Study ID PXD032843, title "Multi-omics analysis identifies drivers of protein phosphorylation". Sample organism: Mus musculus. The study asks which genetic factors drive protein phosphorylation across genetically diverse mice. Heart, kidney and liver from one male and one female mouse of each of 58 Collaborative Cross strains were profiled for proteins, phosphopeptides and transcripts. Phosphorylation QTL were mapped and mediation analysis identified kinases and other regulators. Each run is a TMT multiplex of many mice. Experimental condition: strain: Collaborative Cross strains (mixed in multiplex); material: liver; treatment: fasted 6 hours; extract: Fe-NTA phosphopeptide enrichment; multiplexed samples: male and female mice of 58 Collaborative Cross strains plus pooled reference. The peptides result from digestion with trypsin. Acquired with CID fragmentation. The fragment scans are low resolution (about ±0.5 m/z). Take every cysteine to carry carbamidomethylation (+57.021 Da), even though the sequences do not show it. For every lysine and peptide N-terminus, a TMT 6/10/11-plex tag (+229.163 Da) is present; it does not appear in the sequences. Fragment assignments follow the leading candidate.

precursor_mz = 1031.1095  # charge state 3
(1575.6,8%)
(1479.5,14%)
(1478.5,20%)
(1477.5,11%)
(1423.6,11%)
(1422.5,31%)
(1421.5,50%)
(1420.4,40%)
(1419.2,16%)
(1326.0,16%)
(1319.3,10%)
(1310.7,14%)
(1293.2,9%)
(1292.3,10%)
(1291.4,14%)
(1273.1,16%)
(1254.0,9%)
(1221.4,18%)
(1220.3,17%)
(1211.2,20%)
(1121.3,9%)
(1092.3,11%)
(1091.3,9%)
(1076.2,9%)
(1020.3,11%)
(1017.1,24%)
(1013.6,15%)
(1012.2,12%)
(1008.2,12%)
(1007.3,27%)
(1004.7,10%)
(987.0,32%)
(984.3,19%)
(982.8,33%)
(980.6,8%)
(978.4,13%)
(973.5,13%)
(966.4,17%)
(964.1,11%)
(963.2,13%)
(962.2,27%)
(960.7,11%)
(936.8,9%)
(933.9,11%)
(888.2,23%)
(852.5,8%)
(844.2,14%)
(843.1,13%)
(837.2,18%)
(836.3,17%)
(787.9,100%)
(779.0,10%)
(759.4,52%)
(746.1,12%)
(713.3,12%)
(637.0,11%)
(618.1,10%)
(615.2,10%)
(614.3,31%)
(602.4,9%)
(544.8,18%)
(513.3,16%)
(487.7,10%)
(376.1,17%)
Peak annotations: 376.1 (y1) | 513.3 (y2) | 614.3 (y3) | 713.3 (y4) | 844.2 (y5) | 973.5 (y6) | 544.8 (y7++) | 602.4 (y8++) | 759.4 (y10++) | 836.3 (y12++) | 618.1 (b4) | 746.1 (b5) | 962.2 (b7) | 1091.3 (b8) | 1220.3 (b9) | 1291.4 (b10) | 1420.4 (b11) | 1477.5 (b12) | 787.9 (b13++) | 615.2 (y3 iso1) | 963.2 (b7 iso1) | 1292.3 (b10 iso1)
Possible peptides: {"DGSEQTDEEAEGPFS(ph)DDEMVTHK": 0.99}
Modified residues: phosphorylation on S15
Theoretical neutral mass: 3090.3055 Da
Mass error: +0.4 ppm
Share of listed intensity explained: 42%
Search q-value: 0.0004
Taxon: Mus musculus